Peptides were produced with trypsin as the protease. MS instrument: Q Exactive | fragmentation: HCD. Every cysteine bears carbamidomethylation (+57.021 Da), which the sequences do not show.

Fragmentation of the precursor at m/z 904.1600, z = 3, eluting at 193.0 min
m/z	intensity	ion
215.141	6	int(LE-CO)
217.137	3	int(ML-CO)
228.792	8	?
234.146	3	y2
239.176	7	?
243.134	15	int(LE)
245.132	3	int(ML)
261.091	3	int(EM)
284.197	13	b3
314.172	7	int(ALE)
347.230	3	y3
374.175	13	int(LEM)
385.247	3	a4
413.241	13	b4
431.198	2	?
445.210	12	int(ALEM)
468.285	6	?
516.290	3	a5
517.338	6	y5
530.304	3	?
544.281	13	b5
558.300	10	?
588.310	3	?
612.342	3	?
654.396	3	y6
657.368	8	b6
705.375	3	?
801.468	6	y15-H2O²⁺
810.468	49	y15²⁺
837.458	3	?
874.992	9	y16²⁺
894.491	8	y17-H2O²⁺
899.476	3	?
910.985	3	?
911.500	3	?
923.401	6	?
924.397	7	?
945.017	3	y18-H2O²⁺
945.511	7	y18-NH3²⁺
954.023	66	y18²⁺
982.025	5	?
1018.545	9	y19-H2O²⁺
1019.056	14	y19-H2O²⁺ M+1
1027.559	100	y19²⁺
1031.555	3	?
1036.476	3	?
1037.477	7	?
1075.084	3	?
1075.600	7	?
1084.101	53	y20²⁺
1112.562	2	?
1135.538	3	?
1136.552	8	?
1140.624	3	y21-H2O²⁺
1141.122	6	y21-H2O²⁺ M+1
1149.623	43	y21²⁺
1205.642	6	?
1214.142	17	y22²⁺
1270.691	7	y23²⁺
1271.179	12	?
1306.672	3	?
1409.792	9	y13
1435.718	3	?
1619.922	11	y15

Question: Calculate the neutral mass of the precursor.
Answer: The expression (m/z − 1.00728) × 3 evaluates to 2709.458 Da.

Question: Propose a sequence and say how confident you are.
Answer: VALEMLFTGEPISAQEALRHGLISK
Est. probability: 99%

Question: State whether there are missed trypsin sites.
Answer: Missed after R19; count 1.

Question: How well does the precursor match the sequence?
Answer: Compared with the calculated m/z (904.1581), the error amounts to +2.1 ppm.

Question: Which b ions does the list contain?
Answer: b3, b4, b5 and b6.

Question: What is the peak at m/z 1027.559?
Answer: m/z: 1027.559 | Ion: y19²⁺ | Description: the last 19 residues (FTGEPISAQEALRHGLISK), charge 2+